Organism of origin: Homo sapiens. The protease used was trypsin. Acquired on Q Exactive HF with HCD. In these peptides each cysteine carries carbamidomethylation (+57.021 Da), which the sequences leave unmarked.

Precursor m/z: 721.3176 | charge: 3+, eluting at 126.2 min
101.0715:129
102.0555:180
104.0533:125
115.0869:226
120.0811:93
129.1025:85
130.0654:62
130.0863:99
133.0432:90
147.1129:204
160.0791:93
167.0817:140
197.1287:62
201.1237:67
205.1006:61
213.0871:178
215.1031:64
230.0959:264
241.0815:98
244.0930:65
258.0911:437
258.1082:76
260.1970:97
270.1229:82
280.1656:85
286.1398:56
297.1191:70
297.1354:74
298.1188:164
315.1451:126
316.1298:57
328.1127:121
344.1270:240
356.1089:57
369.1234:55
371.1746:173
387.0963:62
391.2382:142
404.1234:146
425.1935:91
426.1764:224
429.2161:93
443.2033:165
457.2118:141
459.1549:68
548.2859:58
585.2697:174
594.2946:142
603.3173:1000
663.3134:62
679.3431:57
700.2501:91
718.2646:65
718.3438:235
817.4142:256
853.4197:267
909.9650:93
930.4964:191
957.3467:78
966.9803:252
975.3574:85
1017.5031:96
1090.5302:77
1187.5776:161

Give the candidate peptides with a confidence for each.
QWQCDQEPCLVDPDMIK
How sure: very strong

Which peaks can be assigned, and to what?
147.1129 = y1; 260.1970 = y2; 391.2382 = y3; 603.3173 = y5; 718.3438 = y6; 817.4142 = y7; 930.4964 = y8; 1090.5302 = y9; 1187.5776 = y10; 594.2946 = y10++; 315.1451 = b2; 443.2033 = b3; 718.2646 = b5; 975.3574 = b7; 129.1025 = y1-H2O; 130.0863 = y1-NH3; 297.1354 = b2-H2O; 298.1188 = b2-NH3; 425.1935 = b3-H2O; 426.1764 = b3-NH3; 700.2501 = b5-H2O; 957.3467 = b7-H2O; 101.0715 = a1; 213.0871 = internal DP; 215.1031 = internal VD; 230.0959 = internal PC-CO; 244.0930 = internal DQ; 258.0911 = internal PC; 258.1082 = internal QE; 328.1127 = internal DPD; 344.1270 = internal PDM; 371.1746 = internal PCL; 404.1234 = internal QCD; 457.2118 = internal PDMI; 459.1549 = internal DPDM; 585.2697 = internal PCLVD; 102.0555 = immonium E; 104.0533 = immonium M; 133.0432 = immonium C(cam)